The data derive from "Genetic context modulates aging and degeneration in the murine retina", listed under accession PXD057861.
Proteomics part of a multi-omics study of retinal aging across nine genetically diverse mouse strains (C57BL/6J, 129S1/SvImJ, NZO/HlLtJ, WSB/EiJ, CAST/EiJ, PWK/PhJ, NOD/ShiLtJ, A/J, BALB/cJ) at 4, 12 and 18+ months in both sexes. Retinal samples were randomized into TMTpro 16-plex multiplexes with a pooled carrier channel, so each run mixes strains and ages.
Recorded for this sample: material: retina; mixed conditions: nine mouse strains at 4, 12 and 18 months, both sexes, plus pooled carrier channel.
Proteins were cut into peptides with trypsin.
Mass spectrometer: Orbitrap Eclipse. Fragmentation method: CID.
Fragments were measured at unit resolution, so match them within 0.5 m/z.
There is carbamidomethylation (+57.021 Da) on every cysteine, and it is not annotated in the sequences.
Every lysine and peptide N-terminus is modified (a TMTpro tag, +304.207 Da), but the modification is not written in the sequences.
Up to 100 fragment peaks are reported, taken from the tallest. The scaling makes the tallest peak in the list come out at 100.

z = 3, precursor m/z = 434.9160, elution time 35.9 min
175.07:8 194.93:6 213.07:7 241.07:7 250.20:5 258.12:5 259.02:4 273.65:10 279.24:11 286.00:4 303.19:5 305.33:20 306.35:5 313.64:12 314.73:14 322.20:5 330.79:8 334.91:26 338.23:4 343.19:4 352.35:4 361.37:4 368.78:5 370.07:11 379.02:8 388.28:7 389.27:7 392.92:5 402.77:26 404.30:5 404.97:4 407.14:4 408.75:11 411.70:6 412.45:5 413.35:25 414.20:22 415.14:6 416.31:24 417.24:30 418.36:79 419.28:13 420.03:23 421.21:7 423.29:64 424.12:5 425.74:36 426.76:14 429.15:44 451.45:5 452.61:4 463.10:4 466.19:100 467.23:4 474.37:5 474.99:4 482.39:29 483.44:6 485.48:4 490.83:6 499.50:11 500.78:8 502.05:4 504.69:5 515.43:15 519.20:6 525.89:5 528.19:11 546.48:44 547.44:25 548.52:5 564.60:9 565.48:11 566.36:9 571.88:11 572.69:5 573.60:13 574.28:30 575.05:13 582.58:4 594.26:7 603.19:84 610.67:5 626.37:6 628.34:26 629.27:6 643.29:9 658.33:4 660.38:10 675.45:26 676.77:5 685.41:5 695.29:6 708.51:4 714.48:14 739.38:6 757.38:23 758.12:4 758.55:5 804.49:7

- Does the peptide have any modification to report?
  No, there is none to report.

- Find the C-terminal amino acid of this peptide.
  Residue: arginine (R).

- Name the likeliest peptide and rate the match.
  ALGPGGELER - 90%

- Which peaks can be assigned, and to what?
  [(175.07, "y1+"), (273.65, "y4++ or b3++"), (417.24, "y3+"), (429.15, "precursor-H2O+++"), (546.48, "b3+ or y4+"), (603.19, "y5+"), (643.29, "b4+ or y6-NH3+"), (660.38, "y6+"), (757.38, "y7+ or b6+")]

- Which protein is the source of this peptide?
  Vacuolar ATPase assembly protein VMA12 (Vma12, Q5SYH2), residues 14 to 23; the same sequence is also encoded elsewhere (other genes: 1).

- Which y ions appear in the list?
  y1, y3, y5 and y6.